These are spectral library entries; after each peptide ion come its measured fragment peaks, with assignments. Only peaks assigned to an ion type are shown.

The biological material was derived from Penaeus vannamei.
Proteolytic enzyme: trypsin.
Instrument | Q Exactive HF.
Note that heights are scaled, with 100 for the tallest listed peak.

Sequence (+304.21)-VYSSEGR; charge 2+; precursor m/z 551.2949
102.056	5	E immonium
112.087	10	R-NH3 immonium
136.076	12	Y immonium
158.093	17	y1-NH3+
175.120	33	y1+
215.114	13	y2-NH3+
232.141	100	y2+
376.288	11	a1+
404.279	55	b1+
448.217	6	y4+
535.248	19	y5+
542.289	6	precursor-H2O++
567.346	10	b2+
698.313	60	y6+
870.449	9	b5+
Reliability: 98%

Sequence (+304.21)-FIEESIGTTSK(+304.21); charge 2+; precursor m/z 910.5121
424.285	22	a1+
451.317	80	y1+
452.275	100	b1+
538.349	20	y2+
565.364	38	b2+
694.410	35	b3+
797.466	36	y5+
823.448	35	b4+
892.483	18	b5-H2O+
997.590	18	y7+
1005.560	15	b6-H2O+
1080.595	13	b7+
1255.682	14	y9+
1368.757	16	y10+
Reliability: 99%

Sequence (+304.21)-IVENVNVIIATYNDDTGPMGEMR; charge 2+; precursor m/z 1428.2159
175.119	12	y1+
214.118	2	internal NV
305.210	22	intact tag
306.159	17	y2+
390.299	17	a1+
418.294	100	b1+
489.366	6	a2+
492.223	5	y4+
517.362	36	b2+
618.409	4	a3+
646.406	26	b3+
703.291	3	y6-NH3+
720.319	5	y6+
732.451	4	a4+
760.312	3	y7-NH3+
760.448	36	b4+
777.343	7	y7+
831.525	7	a5+
859.517	19	b5+
861.359	3	y8-NH3+
878.385	43	y8+
945.560	2	a6+
956.531	3	b6-NH3+
973.559	30	b6+
976.385	2	y9-NH3+
993.411	23	y9+
1044.632	4	a7+
1055.606	3	b7-NH3+
1072.628	22	b7+
1108.444	2	y10+
1185.716	12	b8+
1222.479	3	y11+
1298.795	5	b9+
1385.535	5	y12+
1419.696	2	precursor-NH3++
1486.602	6	y13+
1557.632	12	y14+
1670.703	8	y15+
1783.805	9	y16+
1882.854	3	y17+
1996.910	4	y18+
1997.912	5	y18+ isotope
2210.006	3	y20+
2438.101	3	y22+
Reliability: 99%

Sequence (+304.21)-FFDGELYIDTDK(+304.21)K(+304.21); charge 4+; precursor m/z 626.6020
102.055	15	E immonium
136.076	48	Y immonium
305.210	14	intact tag
442.309	12	y2++
451.317	27	y1+
550.346	16	y4++
599.348	9	b2+
607.862	25	y5++
655.394	100	y6-H2O++
664.399	17	y6++
714.378	11	b3+
745.937	15	y7++
771.398	8	b4+
900.439	35	b5+
1013.529	14	b6+
Reliability: 99%